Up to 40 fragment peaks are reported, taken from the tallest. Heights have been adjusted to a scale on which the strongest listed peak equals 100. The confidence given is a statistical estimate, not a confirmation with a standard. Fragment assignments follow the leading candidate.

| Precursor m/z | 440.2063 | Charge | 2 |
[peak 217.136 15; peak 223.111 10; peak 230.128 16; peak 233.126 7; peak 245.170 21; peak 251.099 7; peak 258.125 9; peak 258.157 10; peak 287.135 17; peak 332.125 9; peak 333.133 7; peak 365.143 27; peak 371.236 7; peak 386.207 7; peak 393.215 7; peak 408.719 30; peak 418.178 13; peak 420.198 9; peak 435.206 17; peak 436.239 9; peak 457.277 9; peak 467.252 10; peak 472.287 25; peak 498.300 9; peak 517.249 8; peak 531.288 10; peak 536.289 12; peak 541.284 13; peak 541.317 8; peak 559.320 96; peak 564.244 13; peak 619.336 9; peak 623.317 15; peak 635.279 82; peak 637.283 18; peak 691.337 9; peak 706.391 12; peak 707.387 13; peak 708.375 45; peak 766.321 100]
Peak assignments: 217.14 = a2, 287.14 = y2-NH3, 332.13 = int(MAE), 418.18 = y3-NH3, 435.21 = y3, 564.24 = y4, 635.28 = y5, 766.32 = y6
Interpretation: IMAEMER, 95%
PTMs: none
Elemental formula: C35H62N10O12S2
Calculated monoisotopic mass: 878.3990 Da
Matched intensity: 35%
Backbone bonds with an ion: 4 of 6
Protein match: Mannan polymerase II complex anp1 subunit (anp1, O74745)
Protein positions: 382-388
Taxon: Schizosaccharomyces pombe
Observed mass: 878.398 Da

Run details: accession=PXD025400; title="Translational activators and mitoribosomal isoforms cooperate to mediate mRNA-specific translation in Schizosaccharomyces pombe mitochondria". Taxon: Schizosaccharomyces pombe 927. The peptides result from digestion with trypsin. Recorded on timsTOF Pro.